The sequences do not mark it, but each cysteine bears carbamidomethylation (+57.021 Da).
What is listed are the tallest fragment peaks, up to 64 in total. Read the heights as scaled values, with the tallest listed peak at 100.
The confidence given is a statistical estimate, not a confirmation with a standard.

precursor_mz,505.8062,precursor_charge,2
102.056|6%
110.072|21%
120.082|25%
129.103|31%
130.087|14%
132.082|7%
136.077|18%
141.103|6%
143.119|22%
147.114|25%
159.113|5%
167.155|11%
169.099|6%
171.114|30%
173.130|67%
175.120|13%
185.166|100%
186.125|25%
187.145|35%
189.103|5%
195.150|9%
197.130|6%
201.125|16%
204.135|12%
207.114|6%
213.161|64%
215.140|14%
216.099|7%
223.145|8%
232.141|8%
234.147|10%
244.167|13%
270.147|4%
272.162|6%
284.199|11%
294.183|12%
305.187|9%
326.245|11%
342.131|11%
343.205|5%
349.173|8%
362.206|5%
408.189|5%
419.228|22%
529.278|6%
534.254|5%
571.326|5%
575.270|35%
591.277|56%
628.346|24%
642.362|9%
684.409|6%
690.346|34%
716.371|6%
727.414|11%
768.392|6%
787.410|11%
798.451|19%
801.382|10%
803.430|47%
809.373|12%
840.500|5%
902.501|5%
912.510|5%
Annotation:
y1-H2O 129.103
y1-NH3 130.087
a2 143.119
y1 147.114
b2 171.114
y2-H2O 186.125
y2 204.135
b3 284.199
y6 571.326
y7 628.346
y8 727.414
y9 840.500
What it could be: {"VALVGPNGVGK": 0.90}
Modifications: none
Formula: C45H79N13O13
Cleavages seen: 6 of 10
Protein match: ATP-binding cassette family ATPase (KRE30, Q5A2T2)
Location: 423-433
Taxon: Candida albicans
Measured neutral mass: 1009.598 Da
Residues whose order the peaks leave open: V1-A2, P6-V9

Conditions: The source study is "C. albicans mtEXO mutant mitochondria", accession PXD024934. The sample derives from Candida albicans. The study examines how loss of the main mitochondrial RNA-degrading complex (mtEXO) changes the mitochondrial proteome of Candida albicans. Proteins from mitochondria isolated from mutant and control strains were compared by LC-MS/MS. Sample conditions: material: isolated mitochondria; extract: FASP trypsin digest. Digestion was done with trypsin. Instrument: LTQ Orbitrap Elite (fragmentation by HCD).